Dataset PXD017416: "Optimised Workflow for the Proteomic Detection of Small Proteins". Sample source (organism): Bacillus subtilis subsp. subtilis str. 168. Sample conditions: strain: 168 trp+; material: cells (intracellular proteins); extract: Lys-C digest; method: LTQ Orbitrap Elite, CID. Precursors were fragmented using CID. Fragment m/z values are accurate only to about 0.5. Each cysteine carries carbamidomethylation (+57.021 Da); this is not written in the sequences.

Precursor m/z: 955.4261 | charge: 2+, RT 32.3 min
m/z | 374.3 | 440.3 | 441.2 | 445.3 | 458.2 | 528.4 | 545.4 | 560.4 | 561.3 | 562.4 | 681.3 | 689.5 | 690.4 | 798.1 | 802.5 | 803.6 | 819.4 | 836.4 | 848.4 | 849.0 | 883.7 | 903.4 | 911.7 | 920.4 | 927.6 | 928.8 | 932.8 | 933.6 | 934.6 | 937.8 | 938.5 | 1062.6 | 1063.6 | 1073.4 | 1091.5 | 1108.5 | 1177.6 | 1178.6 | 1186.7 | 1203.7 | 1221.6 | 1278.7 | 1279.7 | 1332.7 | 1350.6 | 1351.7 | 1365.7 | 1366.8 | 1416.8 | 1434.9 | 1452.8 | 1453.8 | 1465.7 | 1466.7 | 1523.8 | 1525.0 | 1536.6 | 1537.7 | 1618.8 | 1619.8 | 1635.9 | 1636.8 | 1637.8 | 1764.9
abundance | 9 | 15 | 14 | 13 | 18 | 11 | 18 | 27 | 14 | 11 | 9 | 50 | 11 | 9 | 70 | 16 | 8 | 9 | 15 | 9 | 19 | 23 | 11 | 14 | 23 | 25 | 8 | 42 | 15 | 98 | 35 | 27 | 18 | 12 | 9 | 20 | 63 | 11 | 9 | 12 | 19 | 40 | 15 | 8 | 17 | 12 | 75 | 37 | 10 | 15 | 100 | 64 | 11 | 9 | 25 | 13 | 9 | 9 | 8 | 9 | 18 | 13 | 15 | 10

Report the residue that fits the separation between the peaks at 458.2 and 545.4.
The difference is 87.2, which corresponds to serine (S), residue mass 87.0.

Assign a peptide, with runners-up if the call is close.
1. SGQNASSTDEMLEDAVQK, 0.99

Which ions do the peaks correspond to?
374.3 is y3; 440.3 is b5-18; 445.3 is y4; 458.2 is b5; 528.4 is b6-17; 545.4 is b6; 560.4 is y5; 689.5 is y6; 690.4 is y6 13C; 802.5 is y7; 803.6 is y7 13C; 819.4 is y15^2+; 848.4 is b9; 883.7 is y16^2+; 933.6 is y8; 934.6 is y8 13C; 1062.6 is y9; 1063.6 is y9 13C; 1091.5 is b11-17; 1108.5 is b11; 1177.6 is y10; 1178.6 is y10 13C; 1203.7 is b12-18; 1221.6 is b12; 1278.7 is y11; 1279.7 is y11 13C; 1332.7 is b13-18; 1350.6 is b13; 1351.7 is b13 13C; 1365.7 is y12; 1366.8 is y12 13C; 1452.8 is y13; 1453.8 is y13 13C; 1465.7 is b14; 1466.7 is b14 13C; 1523.8 is y14; 1536.6 is b15; 1537.7 is b15 13C; 1618.8 is b16-17; 1619.8 is y15-18; 1635.9 is b16; 1636.8 is b16 13C; 1637.8 is y15

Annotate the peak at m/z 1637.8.
m/z 1637.8, ion y15, the last 15 residues (NASSTDEMLEDAVQK), charge 1+.

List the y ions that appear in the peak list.
y3, y4, y5, y6, y7, y8, y9, y10, y11, y12, y13, y14, y15 and y16.

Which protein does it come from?
Pyruvate kinase (pyk, P80885), residues 421 to 438.